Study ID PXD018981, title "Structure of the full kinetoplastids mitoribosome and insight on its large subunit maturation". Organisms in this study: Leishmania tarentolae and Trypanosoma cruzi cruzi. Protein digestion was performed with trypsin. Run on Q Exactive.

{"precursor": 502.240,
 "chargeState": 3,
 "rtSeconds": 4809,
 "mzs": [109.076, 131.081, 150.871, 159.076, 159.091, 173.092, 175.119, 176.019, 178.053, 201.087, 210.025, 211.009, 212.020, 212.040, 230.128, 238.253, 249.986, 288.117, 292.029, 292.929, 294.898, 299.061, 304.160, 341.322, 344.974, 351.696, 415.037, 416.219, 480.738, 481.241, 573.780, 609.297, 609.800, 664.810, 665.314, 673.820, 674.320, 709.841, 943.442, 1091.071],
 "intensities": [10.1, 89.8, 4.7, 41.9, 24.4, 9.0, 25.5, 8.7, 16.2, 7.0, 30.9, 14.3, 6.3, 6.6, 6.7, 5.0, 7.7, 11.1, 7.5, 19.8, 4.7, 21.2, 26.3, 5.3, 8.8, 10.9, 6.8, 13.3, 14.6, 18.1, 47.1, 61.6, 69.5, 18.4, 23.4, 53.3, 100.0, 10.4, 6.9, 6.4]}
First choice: SAEAWEEIREER [99%]
Molecular formula: C63H97N19O24
Calculated monoisotopic mass: 1503.6954 Da
Share of listed intensity explained: 63%
Cleavages seen: 8 of 11
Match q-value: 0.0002
Residues the ladder does not order: S1-A2, I8-E10
Assignments: y1 at 175.119 | y2 at 304.160 | y5^2 at 351.696 | y6^2 at 416.219 | y7^2 at 480.738 | y8^2 at 573.780 | y9^2 at 609.297 | y10^2 at 673.820 | b2 at 159.076 | b3 at 288.117 | y7-NH3 at 943.442 | y10-H2O^2 at 664.810 | y10-NH3^2 at 665.314 | a2 at 131.081 | int. AE-CO at 173.092 | int. AE at 201.087 | immonium W at 159.091 | y9^2 isotope at 609.800